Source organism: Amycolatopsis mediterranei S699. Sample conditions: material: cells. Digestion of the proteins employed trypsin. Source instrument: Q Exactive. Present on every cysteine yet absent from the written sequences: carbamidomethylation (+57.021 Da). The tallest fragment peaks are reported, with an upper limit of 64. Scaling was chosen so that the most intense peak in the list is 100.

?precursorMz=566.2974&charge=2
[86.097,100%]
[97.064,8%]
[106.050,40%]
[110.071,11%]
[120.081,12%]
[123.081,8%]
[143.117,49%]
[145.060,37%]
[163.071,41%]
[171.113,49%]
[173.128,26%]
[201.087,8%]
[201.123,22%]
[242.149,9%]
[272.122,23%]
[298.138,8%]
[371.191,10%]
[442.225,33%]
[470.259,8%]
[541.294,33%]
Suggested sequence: AVAEAVVESIGS 99%
Formula: C48H82N12O19; Calculated monoisotopic mass: 1130.5819 Da; Precursor error: -1.5 ppm; Share of listed intensity explained: 90%; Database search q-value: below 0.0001; Protein: Transcriptional regulatory protein PdtaR (RAM_31510, A0A9R0P1X4); Location: 193-204; Order not fixed by the main ion series: A1-V2, V7-I10
Peaks accounted for: 106.050 = y1 +S, 163.071 = y2 +G, 171.113 = b2 +AV, 242.149 = b3 +A, 371.191 = b4 +E, 442.225 = b5 +A, 541.294 = b6 +V, 145.060 = y2-H2O, 143.117 = a2, 173.128 = internal SI-CO, 201.087 = internal AE, 201.123 = internal SI, 272.122 = internal AEA, 86.097 = imm L/I